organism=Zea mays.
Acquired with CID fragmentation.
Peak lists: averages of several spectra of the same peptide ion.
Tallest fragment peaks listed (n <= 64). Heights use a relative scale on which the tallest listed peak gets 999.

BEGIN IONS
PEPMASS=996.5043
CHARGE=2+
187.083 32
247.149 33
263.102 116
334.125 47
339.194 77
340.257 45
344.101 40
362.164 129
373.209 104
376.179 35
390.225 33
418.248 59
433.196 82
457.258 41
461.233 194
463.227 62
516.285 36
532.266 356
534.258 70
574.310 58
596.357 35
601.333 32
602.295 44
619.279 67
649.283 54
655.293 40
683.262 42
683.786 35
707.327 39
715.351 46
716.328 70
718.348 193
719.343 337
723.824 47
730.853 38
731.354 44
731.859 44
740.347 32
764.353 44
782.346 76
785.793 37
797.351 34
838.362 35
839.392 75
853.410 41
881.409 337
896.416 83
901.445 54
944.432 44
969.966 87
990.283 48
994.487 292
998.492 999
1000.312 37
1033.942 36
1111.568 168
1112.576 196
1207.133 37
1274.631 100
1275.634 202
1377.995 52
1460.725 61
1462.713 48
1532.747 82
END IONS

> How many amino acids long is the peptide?
A total of 16 residues.

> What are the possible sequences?
DFVVAWYIPWDNIPTR
How sure: 0.99

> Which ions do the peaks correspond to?
998.492 → y8
532.266 → b5
881.409 → b7
994.487 → b8
1112.576 → y9 M+1
461.233 → b4
718.348 → b6
1111.568 → y9
362.164 → b3
263.102 → b2
373.209 → y3
1274.631 → y10
534.258 → int(AWYI)
463.227 → int(WYI)
1460.725 → y11
901.445 → y7
715.351 → y6
731.859 → y11(2+) M+2
731.354 → y11(2+) M+1
853.410 → a7
730.853 → y11(2+)

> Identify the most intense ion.
The peak at m/z 998.492 belongs to y8, i.e. the last 8 residues (PWDNIPTR), charge 1+.

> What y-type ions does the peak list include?
y3, y6, y7, y8, y9, y10 and y11.